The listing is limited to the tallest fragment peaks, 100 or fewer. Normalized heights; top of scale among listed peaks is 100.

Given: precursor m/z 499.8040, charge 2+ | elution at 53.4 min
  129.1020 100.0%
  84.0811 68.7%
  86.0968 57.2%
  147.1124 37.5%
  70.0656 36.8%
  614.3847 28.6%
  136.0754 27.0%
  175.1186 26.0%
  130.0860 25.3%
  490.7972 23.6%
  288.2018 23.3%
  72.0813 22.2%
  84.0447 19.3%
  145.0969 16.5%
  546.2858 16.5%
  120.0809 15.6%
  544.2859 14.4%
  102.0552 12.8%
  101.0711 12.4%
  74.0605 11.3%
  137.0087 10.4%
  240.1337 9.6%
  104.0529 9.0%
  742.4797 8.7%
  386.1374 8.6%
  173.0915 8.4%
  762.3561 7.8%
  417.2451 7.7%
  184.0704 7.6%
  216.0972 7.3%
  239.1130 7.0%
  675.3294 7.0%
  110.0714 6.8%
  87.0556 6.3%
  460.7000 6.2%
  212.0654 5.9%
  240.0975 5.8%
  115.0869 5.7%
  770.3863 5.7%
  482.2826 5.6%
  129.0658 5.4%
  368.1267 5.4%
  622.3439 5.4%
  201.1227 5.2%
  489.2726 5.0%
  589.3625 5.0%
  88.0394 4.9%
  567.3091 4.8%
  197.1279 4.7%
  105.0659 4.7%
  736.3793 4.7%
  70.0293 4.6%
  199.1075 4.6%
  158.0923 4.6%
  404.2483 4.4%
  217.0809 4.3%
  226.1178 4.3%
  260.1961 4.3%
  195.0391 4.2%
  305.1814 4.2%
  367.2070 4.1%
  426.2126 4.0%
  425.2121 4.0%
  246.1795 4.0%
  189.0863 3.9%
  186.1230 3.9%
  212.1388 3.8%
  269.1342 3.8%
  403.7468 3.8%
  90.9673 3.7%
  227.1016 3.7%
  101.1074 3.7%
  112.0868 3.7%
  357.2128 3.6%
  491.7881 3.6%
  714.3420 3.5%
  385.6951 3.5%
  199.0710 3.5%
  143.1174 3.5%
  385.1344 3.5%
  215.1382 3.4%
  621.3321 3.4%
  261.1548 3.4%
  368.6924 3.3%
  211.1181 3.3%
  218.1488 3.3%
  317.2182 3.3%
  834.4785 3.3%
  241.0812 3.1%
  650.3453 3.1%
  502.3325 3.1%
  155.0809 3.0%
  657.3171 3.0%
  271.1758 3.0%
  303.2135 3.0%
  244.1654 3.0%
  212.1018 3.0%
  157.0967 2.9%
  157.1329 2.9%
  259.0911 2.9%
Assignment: QQKPSLGIK
Certainty: 0.98
Other candidates: none
Mods: none | Matched intensity: 46% | Bond coverage: 5 of 8 | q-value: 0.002
Fragment matches: y(1) (147.1124) | y(2) (260.1961) | y(3) (317.2182) | y(6) (614.3847) | y(7) (742.4797) | y(1)-H2O (129.1020) | y(1)-NH3 (130.0860) | b(2)-H2O (239.1130) | b(2)-NH3 (240.0975) | b(3)-H2O (367.2070) | b(8)-H2O (834.4785) | a(1) (101.0711) | parent-H2O(2+) (490.7972) | imm P (70.0656) | imm Q-NH3 (84.0447) | imm K-NH3 (84.0811) | imm L/I (86.0968) | imm K (101.1074)
Probable co-eluting peptide: KM(ox)KDTDSEEEIR, 3+, precursor 499.57. Ions: y(1) (175.1186) | y(2) (288.2018) | y(3) (417.2451) | y(4) (546.2858) | y(5) (675.3294) | y(6) (762.3561)

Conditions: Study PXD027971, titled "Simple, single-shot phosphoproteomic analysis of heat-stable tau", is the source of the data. The study's record names Macaca mulatta and Rattus norvegicus. Experimental condition: material: dorsolateral prefrontal cortex; time: 28.6 years of age; age group: aged; extract: heat-stable fraction, total lysate (unenriched). Cleavage enzyme: trypsin. Spectrometer: Q Exactive.